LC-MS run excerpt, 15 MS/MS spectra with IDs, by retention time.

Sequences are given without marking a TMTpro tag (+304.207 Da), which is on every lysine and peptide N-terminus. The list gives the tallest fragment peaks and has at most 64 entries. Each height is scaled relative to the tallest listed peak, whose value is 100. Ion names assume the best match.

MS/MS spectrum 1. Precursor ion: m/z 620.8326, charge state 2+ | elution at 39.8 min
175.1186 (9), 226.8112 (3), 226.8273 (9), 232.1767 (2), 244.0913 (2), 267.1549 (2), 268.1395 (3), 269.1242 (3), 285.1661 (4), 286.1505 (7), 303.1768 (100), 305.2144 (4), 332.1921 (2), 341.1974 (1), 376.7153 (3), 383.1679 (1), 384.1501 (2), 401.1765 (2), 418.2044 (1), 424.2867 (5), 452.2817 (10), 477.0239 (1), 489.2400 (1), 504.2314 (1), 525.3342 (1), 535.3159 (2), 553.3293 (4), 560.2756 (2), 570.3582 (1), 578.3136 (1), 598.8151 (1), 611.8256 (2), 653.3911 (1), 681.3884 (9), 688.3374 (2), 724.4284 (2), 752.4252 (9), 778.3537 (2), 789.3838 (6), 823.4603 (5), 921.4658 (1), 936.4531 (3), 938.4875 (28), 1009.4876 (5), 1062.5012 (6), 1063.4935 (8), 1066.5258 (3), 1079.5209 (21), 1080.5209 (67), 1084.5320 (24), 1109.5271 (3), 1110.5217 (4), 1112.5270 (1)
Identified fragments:
ion	m/z
y1 +R	175.1186
y2 +Q	303.1768
y3 +D	418.2044
y4 +A	489.2400
y5 +A	560.2756
y6 +Q	688.3374
y7 +T	789.3838
b1 +F	452.2817
b2 +T	553.3293
b3 +Q	681.3884
b4 +A	752.4252
b5 +A	823.4603
b6 +D	938.4875
y2-H2O	285.1661
y2-NH3	286.1505
y3-NH3	401.1765
b2-H2O	535.3159
b6-NH3	921.4658
a1	424.2867
a2	525.3342
a3	653.3911
a4	724.4284
precursor-H2O²⁺	611.8256
internal DQ	244.0913
tag ion	305.2144
What it could be:
* FTQAADQR - 99%
Chemical formula: C47[13C]7H86N14[15N]2O17
Explained intensity: 54%
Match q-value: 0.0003
Order taken from the database: none

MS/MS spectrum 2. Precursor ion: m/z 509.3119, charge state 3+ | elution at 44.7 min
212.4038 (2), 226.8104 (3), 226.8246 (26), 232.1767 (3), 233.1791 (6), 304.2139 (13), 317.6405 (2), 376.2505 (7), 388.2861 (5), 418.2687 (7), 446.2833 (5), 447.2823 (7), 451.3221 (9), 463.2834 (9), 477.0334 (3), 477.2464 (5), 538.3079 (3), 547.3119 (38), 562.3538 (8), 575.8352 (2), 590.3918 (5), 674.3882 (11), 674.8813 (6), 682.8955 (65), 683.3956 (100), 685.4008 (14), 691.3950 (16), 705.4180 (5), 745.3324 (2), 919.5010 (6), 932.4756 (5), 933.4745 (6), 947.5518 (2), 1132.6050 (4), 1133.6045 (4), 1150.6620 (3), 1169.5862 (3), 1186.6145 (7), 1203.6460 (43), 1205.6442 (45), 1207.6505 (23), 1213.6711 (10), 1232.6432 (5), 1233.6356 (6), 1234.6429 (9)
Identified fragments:
ion	m/z
y1 +K	451.3221
y2²⁺ +R	304.2139
y4²⁺ +ID	418.2687
y7 +SVE	1150.6620
y7²⁺	575.8352
b1 +A	376.2505
b2 +S	463.2834
b3 +V	562.3538
b4 +E	691.3950
b6 +ID	919.5010
b7²⁺ +R	538.3079
y2-NH3	590.3918
y3-NH3	705.4180
y5-NH3	947.5518
What it could be:
* ASVEIDRK - 99%
Chemical formula: C54[13C]14H118N14[15N]4O20
Explained intensity: 17%
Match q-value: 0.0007
Order taken from the database: I5-D6

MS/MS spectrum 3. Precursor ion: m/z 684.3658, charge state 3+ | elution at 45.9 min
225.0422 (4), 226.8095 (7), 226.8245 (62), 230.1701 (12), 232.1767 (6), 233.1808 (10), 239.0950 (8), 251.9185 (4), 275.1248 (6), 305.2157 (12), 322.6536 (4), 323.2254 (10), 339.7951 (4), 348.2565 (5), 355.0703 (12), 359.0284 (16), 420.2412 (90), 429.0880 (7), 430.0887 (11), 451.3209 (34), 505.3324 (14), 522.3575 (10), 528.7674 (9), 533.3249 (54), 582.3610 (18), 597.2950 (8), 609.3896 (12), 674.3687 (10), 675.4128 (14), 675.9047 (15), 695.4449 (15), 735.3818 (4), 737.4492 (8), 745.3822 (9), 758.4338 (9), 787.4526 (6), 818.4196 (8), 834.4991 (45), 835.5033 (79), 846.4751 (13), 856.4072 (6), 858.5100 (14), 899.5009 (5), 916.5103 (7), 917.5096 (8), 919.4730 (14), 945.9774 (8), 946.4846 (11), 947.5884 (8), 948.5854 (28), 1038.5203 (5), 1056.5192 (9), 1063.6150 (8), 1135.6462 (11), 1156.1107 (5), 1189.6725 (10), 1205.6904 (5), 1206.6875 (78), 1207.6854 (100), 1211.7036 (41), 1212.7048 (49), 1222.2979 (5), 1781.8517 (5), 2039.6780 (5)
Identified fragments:
ion	m/z
y1 +K	451.3209
y2 +M	582.3610
y3 +L	695.4449
y4 +Y	858.5100
b5	818.4196
b6 +T	919.4730
b7 +H	1056.5192
b7²⁺	528.7674
b8²⁺ +H	597.2950
b10²⁺ +YL	735.3818
b7-H2O	1038.5203
tag ion	305.2157
What it could be:
* GETPETHHYLMK - 90%
Chemical formula: C79[13C]14H145N19[15N]4O26S
Explained intensity: 13%
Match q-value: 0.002
Order taken from the database: G1-E5
Further peaks fit a co-eluting peptide: DLPQSAK [z=2] - y2 522.3575, b2 533.3249, y3 609.3896, y4 737.4492, b4 758.4338, y5 834.4991, b6 916.5103, y6 947.5884

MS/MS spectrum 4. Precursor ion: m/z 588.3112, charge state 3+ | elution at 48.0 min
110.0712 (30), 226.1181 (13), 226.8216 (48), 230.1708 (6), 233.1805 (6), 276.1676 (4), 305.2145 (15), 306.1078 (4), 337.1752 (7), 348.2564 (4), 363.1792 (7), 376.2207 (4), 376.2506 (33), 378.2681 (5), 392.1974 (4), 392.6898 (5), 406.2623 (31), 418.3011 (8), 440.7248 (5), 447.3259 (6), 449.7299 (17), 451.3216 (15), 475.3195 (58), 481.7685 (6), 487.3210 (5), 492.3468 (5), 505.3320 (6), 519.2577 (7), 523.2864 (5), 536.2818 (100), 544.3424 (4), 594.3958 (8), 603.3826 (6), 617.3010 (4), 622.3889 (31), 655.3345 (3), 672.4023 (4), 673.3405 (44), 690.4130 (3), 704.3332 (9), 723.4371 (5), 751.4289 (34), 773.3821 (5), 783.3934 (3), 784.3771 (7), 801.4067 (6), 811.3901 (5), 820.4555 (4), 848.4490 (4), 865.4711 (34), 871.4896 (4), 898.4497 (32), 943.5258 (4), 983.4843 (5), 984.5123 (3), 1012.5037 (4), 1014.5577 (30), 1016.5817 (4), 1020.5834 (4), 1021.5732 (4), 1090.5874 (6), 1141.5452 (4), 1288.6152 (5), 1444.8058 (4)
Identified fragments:
ion	m/z
y2 +TR	276.1676
y4 +PY	536.2818
y5 +H	673.3405
y5²⁺	337.1752
y6 +Q	801.4067
y7 +P	898.4497
y7²⁺	449.7299
y8 +N	1012.5037
y9 +E	1141.5452
y10 +F	1288.6152
b1 +A	376.2506
b2 +V	475.3195
b3 +F	622.3889
b4 +E	751.4289
b5 +N	865.4711
b7 +PQ	1090.5874
y4-NH3	519.2577
y5-H2O	655.3345
y6-H2O	783.3934
y6-NH3	784.3771
y6-H2O²⁺	392.1974
y6-NH3²⁺	392.6898
y7-H2O²⁺	440.7248
b5-NH3	848.4490
a1	348.2564
a2	447.3259
a3	594.3958
a4	723.4371
internal PQ	226.1181
internal PQH	363.1792
immonium H	110.0712
tag ion	305.2145
What it could be:
* AVFENPQHPYTR - 99%
Chemical formula: C74[13C]7H120N20[15N]2O22
Explained intensity: 68%
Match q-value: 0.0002
Order taken from the database: P9-Y10, T11-R12

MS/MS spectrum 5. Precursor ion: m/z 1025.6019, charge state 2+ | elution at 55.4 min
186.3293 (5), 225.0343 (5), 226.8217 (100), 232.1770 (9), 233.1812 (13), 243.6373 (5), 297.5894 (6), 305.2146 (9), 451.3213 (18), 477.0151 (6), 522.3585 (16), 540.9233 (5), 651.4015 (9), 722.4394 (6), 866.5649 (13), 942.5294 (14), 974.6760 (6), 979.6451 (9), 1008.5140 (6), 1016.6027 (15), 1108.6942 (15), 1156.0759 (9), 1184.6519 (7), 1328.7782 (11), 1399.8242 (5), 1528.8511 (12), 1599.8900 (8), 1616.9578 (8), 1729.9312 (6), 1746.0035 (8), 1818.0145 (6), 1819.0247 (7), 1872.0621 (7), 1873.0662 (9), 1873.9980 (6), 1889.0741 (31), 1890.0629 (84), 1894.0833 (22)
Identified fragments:
ion	m/z
y1 +K	451.3213
y2 +A	522.3585
y3 +E	651.4015
y4 +A	722.4394
y6 +GY	942.5294
y8 +LE	1184.6519
y9 +K	1616.9578
b2 +EK	866.5649
b3 +L	979.6451
b4 +E	1108.6942
b6 +GY	1328.7782
b7 +A	1399.8242
b8 +E	1528.8511
b9 +A	1599.8900
precursor-H2O²⁺	1016.6027
tag ion	305.2146
What it could be:
* EKLEGYAEAK - 99%
Chemical formula: C74[13C]21H155N15[15N]6O27
Explained intensity: 33%
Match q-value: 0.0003
Order taken from the database: G5-Y6

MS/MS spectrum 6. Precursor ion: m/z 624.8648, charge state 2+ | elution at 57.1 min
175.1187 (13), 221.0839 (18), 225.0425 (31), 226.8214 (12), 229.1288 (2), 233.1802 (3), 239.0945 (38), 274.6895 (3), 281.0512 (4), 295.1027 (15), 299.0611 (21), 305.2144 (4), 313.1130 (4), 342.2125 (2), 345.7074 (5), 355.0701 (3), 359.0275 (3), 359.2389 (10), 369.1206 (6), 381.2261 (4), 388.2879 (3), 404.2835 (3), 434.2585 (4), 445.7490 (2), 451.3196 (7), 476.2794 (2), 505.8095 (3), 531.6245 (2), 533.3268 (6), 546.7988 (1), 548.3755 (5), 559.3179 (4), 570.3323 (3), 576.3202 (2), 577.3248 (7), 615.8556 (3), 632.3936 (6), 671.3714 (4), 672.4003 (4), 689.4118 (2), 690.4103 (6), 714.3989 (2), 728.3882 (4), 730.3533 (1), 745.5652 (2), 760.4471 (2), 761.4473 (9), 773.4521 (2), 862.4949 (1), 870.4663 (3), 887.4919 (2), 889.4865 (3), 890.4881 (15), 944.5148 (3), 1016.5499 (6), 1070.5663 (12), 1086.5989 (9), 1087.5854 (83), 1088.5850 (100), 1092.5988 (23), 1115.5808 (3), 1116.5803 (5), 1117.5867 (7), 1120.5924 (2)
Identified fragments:
ion	m/z
y1 +R	175.1187
y3 +LA	359.2389
y5 +AE	559.3179
y6 +L	672.4003
y7 +T	773.4521
y8 +N	887.4919
b2 +GN	476.2794
b3 +T	577.3248
b4 +L	690.4103
b5 +A	761.4473
b6 +E	890.4881
y2-NH3	229.1288
y3-NH3	342.2125
y8-NH3	870.4663
a6	862.4949
precursor-H2O²⁺	615.8556
tag ion	305.2144
What it could be:
* GNTLAELAR - 90%
Chemical formula: C47[13C]7H94N14[15N]2O17
Explained intensity: 16%
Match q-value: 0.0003
Order taken from the database: L7-A8

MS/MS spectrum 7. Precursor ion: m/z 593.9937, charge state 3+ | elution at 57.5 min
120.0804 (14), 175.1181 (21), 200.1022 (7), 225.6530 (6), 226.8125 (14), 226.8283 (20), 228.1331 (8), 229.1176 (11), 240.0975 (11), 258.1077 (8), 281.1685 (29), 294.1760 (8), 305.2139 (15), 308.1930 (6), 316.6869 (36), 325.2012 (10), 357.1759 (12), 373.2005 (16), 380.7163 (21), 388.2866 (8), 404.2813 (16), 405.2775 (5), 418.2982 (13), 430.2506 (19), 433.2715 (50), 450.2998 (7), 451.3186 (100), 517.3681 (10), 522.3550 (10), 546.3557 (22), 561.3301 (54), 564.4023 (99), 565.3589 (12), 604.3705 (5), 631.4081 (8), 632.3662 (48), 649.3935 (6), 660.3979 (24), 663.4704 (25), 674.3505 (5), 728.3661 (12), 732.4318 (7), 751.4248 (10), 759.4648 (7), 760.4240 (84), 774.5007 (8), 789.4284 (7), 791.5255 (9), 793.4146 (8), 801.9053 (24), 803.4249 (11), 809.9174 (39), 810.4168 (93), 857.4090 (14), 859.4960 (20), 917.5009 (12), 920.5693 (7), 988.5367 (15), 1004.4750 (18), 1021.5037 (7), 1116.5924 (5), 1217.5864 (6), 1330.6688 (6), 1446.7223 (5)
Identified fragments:
ion	m/z
y1 +R	175.1181
y6²⁺	373.2005
y8 +FE	1021.5037
y11²⁺ +LNV	674.3505
b1 +Q	433.2715
b2 +L	546.3557
b3 +N	660.3979
b4 +V	759.4648
b11²⁺	803.4249
y6-NH3	728.3661
y7-NH3	857.4090
y8-NH3	1004.4750
y10-NH3	1217.5864
y11-NH3	1330.6688
a1	405.2775
immonium F	120.0804
tag ion	305.2139
What it could be:
* QLNVFEGERVER - 99%
Chemical formula: C71[13C]7H127N21[15N]2O24
Explained intensity: 20%
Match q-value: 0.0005
Order taken from the database: F5-E6, G7-E11

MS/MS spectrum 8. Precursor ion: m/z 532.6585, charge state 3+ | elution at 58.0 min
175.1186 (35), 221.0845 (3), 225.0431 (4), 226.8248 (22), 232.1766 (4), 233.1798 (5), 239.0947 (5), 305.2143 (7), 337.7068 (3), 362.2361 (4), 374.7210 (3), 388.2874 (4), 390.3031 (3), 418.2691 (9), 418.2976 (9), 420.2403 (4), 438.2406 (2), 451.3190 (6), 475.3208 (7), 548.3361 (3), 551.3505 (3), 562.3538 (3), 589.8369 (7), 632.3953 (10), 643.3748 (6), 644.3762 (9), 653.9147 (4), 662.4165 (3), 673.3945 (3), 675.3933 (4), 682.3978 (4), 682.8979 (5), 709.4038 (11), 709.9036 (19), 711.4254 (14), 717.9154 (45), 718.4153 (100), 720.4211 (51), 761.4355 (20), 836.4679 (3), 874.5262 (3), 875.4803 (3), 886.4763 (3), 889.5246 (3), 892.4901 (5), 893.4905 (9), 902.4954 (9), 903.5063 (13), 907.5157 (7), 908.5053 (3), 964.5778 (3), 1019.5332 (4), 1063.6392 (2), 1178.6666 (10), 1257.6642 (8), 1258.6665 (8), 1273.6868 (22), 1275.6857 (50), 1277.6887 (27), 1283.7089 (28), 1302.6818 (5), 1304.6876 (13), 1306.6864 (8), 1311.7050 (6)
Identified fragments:
ion	m/z
y1 +R	175.1186
y4²⁺ +IKD	418.2691
y5 +E	964.5778
y6 +V	1063.6392
y7 +D	1178.6666
y7²⁺	589.8369
b1 +L	418.2976
b3 +DV	632.3953
b4 +E	761.4355
b5 +I	874.5262
b6²⁺ +K	653.9147
b7²⁺ +D	711.4254
a1	390.3031
tag ion	305.2143
What it could be:
* LDVEIKDR - 99%
Chemical formula: C58[13C]14H124N14[15N]4O21
Explained intensity: 19%
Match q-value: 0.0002
Order taken from the database: none

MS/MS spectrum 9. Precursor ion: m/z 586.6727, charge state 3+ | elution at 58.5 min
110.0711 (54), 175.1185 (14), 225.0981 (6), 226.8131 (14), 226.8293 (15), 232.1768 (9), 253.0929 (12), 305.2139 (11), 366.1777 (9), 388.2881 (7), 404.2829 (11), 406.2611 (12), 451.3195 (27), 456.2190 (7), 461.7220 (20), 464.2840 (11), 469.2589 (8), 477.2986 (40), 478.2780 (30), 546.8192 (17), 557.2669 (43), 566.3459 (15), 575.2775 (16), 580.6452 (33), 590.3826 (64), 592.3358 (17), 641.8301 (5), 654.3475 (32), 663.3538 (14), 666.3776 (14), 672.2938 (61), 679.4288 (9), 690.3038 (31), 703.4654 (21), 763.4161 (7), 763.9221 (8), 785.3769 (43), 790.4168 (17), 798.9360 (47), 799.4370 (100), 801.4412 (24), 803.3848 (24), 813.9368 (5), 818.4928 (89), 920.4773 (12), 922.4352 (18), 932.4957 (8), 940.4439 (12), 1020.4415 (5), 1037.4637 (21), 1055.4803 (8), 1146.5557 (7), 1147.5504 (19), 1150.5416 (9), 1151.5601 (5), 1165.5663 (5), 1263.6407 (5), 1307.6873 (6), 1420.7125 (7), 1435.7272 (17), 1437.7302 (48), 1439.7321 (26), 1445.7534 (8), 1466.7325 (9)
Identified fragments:
ion	m/z
y1 +K	451.3195
y2 +D	566.3459
y3 +L	679.4288
y7²⁺	546.8192
b1 +V	404.2829
b3 +FD	666.3776
b5²⁺ +RD	469.2589
b9	1307.6873
b9²⁺	654.3475
b5-NH3	920.4773
tag ion	305.2139
What it could be:
* VFDRDAALDK - 90%
Chemical formula: C66[13C]14H130N16[15N]4O23
Explained intensity: 12%
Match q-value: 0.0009
Order taken from the database: F2-D3, R4-D5

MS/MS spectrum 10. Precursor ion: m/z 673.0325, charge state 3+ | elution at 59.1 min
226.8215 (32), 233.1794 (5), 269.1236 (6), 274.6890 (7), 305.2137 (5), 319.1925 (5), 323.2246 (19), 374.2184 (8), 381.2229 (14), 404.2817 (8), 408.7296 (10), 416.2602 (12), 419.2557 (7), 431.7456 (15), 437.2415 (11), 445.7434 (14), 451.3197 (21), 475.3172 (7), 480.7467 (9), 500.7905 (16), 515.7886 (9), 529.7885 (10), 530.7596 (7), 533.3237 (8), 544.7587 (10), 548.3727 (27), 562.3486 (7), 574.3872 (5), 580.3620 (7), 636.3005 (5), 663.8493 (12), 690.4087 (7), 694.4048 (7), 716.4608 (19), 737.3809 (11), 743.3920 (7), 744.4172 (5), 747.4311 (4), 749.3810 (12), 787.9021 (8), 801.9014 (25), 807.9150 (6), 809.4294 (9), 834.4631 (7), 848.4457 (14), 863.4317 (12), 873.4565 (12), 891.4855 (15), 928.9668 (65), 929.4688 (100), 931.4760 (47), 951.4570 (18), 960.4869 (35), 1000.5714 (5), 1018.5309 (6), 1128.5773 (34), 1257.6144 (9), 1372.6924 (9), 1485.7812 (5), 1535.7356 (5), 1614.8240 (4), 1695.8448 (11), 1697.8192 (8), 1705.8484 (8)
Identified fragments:
ion	m/z
y1 +K	451.3197
y2 +E	580.3620
y3 +N	694.4048
y4 +D	809.4294
b2 +GL	475.3172
b3 +S	562.3486
b4 +Q	690.4087
b5 +G	747.4311
b6 +S	834.4631
b7 +G	891.4855
tag ion	305.2137
What it could be:
* GLSQGSGVAFDNEK - 90%
Chemical formula: C75[13C]14H143N19[15N]4O29
Explained intensity: 11%
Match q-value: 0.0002
Order taken from the database: G1-L2, V8-F10
Further peaks fit a co-eluting peptide: NWREPAPGGGFELQR [z=3] - y3 416.2602, y8 863.4317, y9 960.4869, y11 1128.5773, y12 1257.6144

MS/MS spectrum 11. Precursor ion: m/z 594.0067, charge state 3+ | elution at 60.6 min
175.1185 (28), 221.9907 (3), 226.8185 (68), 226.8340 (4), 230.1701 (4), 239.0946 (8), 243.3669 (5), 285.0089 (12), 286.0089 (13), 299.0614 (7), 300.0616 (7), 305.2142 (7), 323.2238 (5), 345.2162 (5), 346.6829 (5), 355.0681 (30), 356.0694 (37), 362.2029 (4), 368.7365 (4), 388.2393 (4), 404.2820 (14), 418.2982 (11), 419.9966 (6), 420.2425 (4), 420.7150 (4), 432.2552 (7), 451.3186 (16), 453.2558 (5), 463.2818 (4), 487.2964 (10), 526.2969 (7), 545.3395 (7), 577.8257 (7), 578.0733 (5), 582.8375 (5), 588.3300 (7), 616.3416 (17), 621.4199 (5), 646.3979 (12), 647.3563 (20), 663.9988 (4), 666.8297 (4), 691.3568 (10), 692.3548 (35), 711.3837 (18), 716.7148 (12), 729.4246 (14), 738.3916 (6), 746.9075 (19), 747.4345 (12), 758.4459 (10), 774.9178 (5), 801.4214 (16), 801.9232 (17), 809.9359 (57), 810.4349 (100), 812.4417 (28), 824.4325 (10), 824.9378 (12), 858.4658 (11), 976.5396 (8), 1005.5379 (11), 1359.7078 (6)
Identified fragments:
ion	m/z
y1 +R	175.1185
y4 +QAI	487.2964
y5 +E	616.3416
y6 +I	729.4246
y7 +E	858.4658
y8 +F	1005.5379
b1 +V	404.2820
b4²⁺ +TNR	388.2393
b6²⁺ +FE	526.2969
b7²⁺ +I	582.8375
b8²⁺ +E	647.3563
b9²⁺ +Q	711.3837
b10²⁺ +A	746.9075
y11-NH3	1359.7078
b4-NH3	758.4459
b5-NH3²⁺	453.2558
b10-NH3²⁺	738.3916
precursor-NH3³⁺	588.3300
tag ion	305.2142
What it could be:
* VTNRFEIEQAIR - 99%
Chemical formula: C72[13C]7H131N21[15N]2O23
Explained intensity: 26%
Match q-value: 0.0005
Order taken from the database: T2-R4

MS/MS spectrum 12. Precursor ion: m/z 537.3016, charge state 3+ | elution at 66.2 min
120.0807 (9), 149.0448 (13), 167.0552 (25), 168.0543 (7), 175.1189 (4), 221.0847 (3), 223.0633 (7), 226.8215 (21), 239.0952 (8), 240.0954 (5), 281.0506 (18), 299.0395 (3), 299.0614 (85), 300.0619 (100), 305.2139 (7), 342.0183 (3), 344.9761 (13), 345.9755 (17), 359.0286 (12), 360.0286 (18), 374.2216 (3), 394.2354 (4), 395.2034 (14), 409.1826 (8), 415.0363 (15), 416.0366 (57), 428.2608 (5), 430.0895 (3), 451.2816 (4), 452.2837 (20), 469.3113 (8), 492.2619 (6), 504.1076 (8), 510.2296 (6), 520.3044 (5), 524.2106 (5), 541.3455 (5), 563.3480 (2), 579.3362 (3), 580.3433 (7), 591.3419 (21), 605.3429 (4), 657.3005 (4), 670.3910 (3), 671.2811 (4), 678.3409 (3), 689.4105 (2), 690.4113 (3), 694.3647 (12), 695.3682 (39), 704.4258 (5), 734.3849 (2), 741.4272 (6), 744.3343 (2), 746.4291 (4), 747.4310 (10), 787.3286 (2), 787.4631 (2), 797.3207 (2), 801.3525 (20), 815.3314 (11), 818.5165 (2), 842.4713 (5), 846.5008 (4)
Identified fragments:
ion	m/z
y1 +R	175.1189
y4 +GLM(+15.99)	492.2619
y5 +I	605.3429
y6 +E	734.3849
b3 +AGS	520.3044
b4 +A	591.3419
b5 +L	704.4258
y4-CH4SO	428.2608
y5-CH4SO	541.3455
y6-CH4SO	670.3910
y7-CH4SO	741.4272
y8-CH4SO	842.4713
b6-H2O	787.4631
a4	563.3480
tag ion	305.2139
What it could be:
* AGSALTAEIGLM(+15.99)R - 90%
Chemical formula: C62[13C]7H121N17[15N]2O22S
Explained intensity: 11%
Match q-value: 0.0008
Order taken from the database: A1-S3, T6-A7, G10-M12

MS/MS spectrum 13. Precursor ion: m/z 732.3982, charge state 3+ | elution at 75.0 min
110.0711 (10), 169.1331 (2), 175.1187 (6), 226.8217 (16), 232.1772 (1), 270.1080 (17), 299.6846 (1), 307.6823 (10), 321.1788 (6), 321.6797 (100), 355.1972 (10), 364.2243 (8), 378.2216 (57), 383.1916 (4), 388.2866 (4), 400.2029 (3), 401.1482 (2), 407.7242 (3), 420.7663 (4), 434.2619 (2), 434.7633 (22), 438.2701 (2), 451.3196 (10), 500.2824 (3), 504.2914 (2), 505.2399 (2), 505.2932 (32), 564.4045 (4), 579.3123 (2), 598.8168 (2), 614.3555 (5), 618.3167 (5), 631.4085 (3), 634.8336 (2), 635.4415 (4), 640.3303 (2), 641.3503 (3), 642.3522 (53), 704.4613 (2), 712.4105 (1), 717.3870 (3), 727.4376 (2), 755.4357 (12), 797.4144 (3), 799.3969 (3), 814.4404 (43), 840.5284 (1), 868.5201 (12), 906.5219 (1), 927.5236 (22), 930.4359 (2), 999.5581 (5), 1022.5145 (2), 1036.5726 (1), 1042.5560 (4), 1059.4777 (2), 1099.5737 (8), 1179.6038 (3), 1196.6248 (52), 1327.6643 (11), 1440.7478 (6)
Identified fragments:
ion	m/z
y1 +R	175.1187
y4 +QSD	505.2399
y5 +I	618.3167
y6 +V	717.3870
y7 +P	814.4404
y7²⁺	407.7242
y8 +I	927.5236
y9 +D	1042.5560
y10 +G	1099.5737
y11 +P	1196.6248
y11²⁺	598.8168
y12 +M	1327.6643
y13 +L	1440.7478
b2 +AE	505.2932
b3 +H	642.3522
b3²⁺	321.6797
b4 +I	755.4357
b4²⁺	378.2216
b5 +L	868.5201
b5²⁺	434.7633
b6 +M	999.5581
b6²⁺	500.2824
b9²⁺ +PGD	634.8336
y7-NH3	797.4144
y11-NH3	1179.6038
a3	614.3555
a4	727.4376
a5	840.5284
internal PGD	270.1080
internal PGDI	383.1916
internal MPGD	401.1482
internal PVIQ	438.2701
internal PGDIPV	579.3123
internal PVIQSD	640.3303
immonium H	110.0711
What it could be:
* AEHILMPGDIPVIQSDR - 99%
Chemical formula: C90[13C]7H160N24[15N]2O29S
Explained intensity: 83%
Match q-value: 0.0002
Order taken from the database: A1-E2, Q14-D16

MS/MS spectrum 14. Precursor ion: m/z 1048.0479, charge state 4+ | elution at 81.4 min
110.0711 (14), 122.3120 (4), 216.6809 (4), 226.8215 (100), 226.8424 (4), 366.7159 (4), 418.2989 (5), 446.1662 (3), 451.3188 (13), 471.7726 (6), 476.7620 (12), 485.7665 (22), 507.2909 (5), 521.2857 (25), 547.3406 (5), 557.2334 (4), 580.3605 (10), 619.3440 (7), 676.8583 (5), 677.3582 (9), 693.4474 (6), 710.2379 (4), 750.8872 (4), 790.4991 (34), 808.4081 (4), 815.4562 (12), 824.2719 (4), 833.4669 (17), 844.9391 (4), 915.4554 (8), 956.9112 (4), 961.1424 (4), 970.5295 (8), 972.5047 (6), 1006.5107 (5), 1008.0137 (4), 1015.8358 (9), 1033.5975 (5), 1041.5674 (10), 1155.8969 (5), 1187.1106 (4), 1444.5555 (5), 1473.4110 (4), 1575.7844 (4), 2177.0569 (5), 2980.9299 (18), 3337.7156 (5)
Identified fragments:
ion	m/z
y1 +K	451.3188
y2 +E	580.3605
y3 +L	693.4474
y4 +P	790.4991
y12²⁺	844.9391
b1 +I	418.2989
b2 +E	547.3406
b5 +NAT	833.4669
b6 +H	970.5295
b6²⁺	485.7665
b7 +A	1041.5674
b7²⁺	521.2857
b9²⁺ +PV	619.3440
b10²⁺ +D	676.8583
b14²⁺	915.4554
b25³⁺	961.1424
b5-H2O	815.4562
b6-H2O²⁺	476.7620
immonium H	110.0711
What it could be:
* IENATHAPVDFDTNIATTITAHDAGYINQPLEK - 90%
Chemical formula: C173[13C]14H292N44[15N]4O60
Explained intensity: 48%
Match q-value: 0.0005
Order taken from the database: N3-T5, P8-V9, F11-N14, I15-A21, H22-G25, Y26-Q29

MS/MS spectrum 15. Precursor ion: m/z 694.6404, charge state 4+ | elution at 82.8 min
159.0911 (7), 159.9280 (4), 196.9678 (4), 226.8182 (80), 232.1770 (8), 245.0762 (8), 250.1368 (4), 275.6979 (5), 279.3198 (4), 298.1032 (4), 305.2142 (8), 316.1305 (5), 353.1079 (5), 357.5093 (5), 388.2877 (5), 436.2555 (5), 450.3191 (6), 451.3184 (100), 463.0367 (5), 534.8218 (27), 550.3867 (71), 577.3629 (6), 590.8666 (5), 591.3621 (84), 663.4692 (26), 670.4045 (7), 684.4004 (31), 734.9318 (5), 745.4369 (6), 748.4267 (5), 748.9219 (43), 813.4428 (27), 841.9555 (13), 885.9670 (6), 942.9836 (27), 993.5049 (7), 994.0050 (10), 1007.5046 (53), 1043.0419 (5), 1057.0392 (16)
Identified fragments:
ion	m/z
y1 +K	451.3184
y2 +V	550.3867
y2²⁺	275.6979
y3 +L	663.4692
b1 +M	436.2555
b4²⁺ +AEK	534.8218
b5²⁺ +I	591.3621
b6²⁺ +W	684.4004
b7²⁺ +E	748.9219
b8²⁺ +E	813.4428
b9²⁺ +G	841.9555
b11²⁺ +SD	942.9836
b12²⁺ +E	1007.5046
b13²⁺ +V	1057.0392
internal DE	245.0762
internal WE	316.1305
immonium W	159.0911
tag ion	305.2142
What it could be:
* MAEKIWEEGSDEVLVK - 99%
Chemical formula: C106[13C]21H206N22[15N]6O37S
Explained intensity: 74%
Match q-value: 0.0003
Order taken from the database: A2-K4, S10-D11

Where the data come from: Proteins were digested with trypsin. Spectra from Orbitrap Fusion Lumos.